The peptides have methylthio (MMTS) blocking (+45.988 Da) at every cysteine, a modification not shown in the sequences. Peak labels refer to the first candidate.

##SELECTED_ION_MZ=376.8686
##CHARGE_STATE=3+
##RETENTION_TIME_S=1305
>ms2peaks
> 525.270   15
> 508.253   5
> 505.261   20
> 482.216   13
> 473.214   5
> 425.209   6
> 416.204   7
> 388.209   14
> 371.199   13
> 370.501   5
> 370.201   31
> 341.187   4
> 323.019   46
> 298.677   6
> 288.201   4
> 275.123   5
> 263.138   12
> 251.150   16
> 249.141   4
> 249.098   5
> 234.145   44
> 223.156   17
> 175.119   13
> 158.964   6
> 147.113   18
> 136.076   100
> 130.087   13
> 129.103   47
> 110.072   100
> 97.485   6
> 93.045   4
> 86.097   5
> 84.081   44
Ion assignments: y1+ (147.11), y2+ (234.15), y5+ (505.26), y7++ (371.20), b2+ (251.15), b3+ (388.21), b4+ (525.27), b4++ (263.14), y1-H2O+ (129.10), y1-NH3+ (130.09), b3-H2O+ (370.20), a2+ (223.16), internal HH (275.12), immonium K-NH3 (84.08), immonium L/I (86.10), immonium H (110.07)
Leading candidate: HIHHVGVDSK (confident)
Theoretical neutral mass: 1127.5836 Da
Mass error: +0.3 ppm
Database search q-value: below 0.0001
From protein: Serine/threonine-protein kinase STE20 (STE20, Q03497)
Residues: 345-354
Protein's organism: Saccharomyces cerevisiae
Measured neutral mass: 1127.584 Da

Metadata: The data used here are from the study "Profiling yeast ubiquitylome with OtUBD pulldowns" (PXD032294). The biological material was derived from Saccharomyces cerevisiae. Recorded for this sample: material: whole cell lysate, affinity pulldown eluate; medium: YPD; time: mid-exponential phase. Proteins were digested with trypsin. The instrument was Q Exactive.